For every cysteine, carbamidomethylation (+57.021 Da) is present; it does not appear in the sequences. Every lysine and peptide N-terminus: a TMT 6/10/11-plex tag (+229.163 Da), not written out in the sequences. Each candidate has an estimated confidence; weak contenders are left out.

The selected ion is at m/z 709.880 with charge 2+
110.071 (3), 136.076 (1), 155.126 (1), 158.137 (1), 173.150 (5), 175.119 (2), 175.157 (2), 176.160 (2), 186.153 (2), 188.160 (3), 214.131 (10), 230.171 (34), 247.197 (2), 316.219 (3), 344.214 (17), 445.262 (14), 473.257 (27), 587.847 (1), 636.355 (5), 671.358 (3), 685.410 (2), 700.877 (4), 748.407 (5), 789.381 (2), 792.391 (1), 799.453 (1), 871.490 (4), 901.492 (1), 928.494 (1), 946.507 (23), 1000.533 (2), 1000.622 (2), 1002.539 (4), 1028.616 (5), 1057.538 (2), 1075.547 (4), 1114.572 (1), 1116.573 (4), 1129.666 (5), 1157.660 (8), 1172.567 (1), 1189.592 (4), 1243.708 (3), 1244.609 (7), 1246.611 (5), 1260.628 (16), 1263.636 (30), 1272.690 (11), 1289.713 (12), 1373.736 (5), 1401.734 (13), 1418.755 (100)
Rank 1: NEPTKENE
Conf.: 99%
Alternative assignments: -
Mods: only the fixed ones
Formula: C54[13C]8H101N13[15N]2O22
Share of listed intensity explained: 62%
Bonds covered: 6 of 7
Taxon: Homo sapiens
Labelled peaks: 230.171 is intact tag, 316.219 is a1, 344.214 is b1, 445.262 is a2, 473.257 is b2, 636.355 is b7++, 671.358 is b4, 685.410 is internal EPTK, 700.877 is precursor-H2O++, 748.407 is y4, 799.453 is internal PTKEN, 928.494 is y6-H2O, 946.507 is y6, 1000.622 is a5, 1028.616 is b5, 1057.538 is y7-H2O, 1075.547 is y7, 1129.666 is a6, 1157.660 is b6, 1418.755 is precursor

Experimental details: Species: Homo sapiens. Sample details: strain: iPSC line with NKX2-1 GFP and SFTPC tdTomato reporters; material: iPSC-derived alveolar epithelial type 2 cells; genotype: doxycycline-inducible KRAS G12D in AAVS1; extract: whole proteome; tmt mix: doxycycline vs vehicle. Proteins were cut into peptides with trypsin. Which instrument? Q Exactive HF-X. The software merged each recognised isotope cluster into one peak at charge 1.